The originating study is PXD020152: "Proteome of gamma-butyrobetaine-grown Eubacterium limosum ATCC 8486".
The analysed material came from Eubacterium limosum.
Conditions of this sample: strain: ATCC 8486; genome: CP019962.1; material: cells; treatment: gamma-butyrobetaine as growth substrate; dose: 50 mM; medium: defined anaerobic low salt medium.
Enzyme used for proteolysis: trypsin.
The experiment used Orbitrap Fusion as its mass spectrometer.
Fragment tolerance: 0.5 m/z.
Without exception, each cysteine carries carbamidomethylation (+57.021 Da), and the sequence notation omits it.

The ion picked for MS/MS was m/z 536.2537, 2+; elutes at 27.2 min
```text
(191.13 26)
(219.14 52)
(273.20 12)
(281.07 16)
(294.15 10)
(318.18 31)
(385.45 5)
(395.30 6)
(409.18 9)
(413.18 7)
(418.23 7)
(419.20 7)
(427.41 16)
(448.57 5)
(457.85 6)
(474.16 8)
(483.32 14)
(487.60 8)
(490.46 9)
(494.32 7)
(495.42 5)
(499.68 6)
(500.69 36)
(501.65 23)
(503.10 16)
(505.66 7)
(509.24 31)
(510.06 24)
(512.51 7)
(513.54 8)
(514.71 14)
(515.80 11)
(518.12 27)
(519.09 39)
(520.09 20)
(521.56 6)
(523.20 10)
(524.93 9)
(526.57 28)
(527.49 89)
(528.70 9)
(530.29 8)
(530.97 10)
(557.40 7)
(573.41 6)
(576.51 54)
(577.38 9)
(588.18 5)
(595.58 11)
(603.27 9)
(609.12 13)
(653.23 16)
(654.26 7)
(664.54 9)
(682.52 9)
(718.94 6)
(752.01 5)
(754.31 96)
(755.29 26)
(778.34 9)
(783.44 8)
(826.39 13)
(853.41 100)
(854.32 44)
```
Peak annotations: 191.13 is a2, 219.14 is b2, 294.15 is y2, 318.18 is b3, 409.18 is y3, 418.23 is y7-H2O++, 419.20 is b4, 427.41 is y7++, 500.69 is y8++, 527.49 is p-H2O++, 653.23 is y5, 654.26 is y5 isotope, 754.31 is y6, 755.29 is y6 isotope, 778.34 is b7, 853.41 is y7, 854.32 is y7 isotope
Proposed peptides:
1) AFVTDEDFK (firm, 99%)
Modified residues: none
Elemental formula: C49H70N10O17
Calculated mass: 1070.4920 Da
Matched intensity: 50%
Cleavages seen: 6 of 8
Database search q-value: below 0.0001
Protein's organism: Eubacterium limosum
Order not fixed by the main ion series: D5-E6, F8-K9